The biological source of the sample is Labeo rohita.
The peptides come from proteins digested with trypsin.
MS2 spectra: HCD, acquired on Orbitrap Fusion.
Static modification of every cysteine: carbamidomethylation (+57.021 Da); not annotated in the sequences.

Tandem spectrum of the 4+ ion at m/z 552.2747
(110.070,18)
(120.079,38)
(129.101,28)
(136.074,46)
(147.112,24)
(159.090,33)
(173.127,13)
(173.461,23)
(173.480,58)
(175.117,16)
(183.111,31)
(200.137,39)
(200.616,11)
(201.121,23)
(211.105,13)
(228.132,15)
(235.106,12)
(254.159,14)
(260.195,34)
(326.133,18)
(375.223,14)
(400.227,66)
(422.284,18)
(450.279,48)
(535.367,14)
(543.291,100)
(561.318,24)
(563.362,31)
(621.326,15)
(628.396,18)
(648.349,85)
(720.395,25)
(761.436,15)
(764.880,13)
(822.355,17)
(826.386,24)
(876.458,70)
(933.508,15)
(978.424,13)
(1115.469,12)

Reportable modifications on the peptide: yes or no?
No, nothing to report.

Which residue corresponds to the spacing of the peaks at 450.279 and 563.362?
Here the gap is 113.083, a match for leucine or isoleucine (L/I) with its residue mass of 113.084.

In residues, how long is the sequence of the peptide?
18 residues long.

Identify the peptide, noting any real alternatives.
RPPVIWDNIHANDYDPQR
Chance of being right: 99%

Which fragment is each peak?
400.227 y(3), 450.279 b(4), 136.074 immonium Y, 159.090 immonium W, 563.362 b(5), 110.070 immonium H, 422.284 a(4), 822.355 y(13)(2+), 175.117 y(1), 254.159 b(2), 535.367 a(5), 375.223 b(6)(2+), 764.880 b(13)(2+), 978.424 y(8), 1115.469 y(9), 200.616 y(3)(2+)

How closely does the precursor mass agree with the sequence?
Expected m/z 552.2752; deviation -0.8 ppm.

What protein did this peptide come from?
protein O-GlcNAcase (ROHU_036697, A0A498MT67), residues 1230 to 1247; the same sequence is also encoded elsewhere (other genes: 1).

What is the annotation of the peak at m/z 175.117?
At m/z 175.117: y(1), corresponding to the last residue (R), charge 1+.